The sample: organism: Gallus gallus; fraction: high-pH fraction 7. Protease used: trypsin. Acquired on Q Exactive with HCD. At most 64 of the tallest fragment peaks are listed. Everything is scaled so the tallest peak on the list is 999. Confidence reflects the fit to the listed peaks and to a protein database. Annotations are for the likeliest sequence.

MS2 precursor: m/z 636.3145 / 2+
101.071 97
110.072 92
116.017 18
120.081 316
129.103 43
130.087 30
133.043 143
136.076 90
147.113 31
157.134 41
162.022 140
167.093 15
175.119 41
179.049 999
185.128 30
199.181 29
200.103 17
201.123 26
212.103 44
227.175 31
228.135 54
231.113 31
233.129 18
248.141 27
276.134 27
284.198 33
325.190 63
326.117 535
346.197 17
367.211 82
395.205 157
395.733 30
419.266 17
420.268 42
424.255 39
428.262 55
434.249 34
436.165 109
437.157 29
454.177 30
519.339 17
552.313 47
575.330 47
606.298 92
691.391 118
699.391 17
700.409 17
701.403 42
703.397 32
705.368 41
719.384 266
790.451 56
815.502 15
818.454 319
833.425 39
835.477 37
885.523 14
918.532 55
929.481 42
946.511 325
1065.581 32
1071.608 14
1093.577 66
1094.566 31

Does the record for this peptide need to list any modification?
Yes. Modification entry: carbamidomethylation on C11.

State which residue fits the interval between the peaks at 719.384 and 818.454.
The peaks are 99.070 apart, matching valine (V) with residue mass 99.068.

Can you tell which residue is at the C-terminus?
Cysteine, written C.

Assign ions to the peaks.
ion	m/z
imm(Q)	101.071
imm(H)	110.072
imm(F)	120.081
imm(C(cam))	133.043
y_1	179.049
b_2	201.123
int. PN	212.103
int. NI	228.135
int. QF-CO	248.141
int. QF	276.134
int. PNI	325.190
y_2	326.117
a_4	367.211
b_4	395.205
int. PNIV	424.255
y_3-H2O	436.165
y_3	454.177
int. PNIVQ	552.313
b_6	606.298
a_7	691.391
b_7	719.384
b_8	818.454
b_9-NH3	929.481
b_9	946.511
a_10	1065.581
b_10	1093.577

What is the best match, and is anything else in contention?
{"LSGHPNIVQFC(cam)": "99%"}

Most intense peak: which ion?
m/z 179.049 is assigned as y_1, that is, the last residue (C), charge 1+.

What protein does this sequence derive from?
Cyclin-G-associated kinase (GAK, O14976, Homo sapiens), residues 92 to 102 (shared; other genes: 18).

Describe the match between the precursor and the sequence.
The calculated m/z equals 636.3137; accordingly, the error equals +1.3 ppm.

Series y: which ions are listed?
y1, y2 and y3.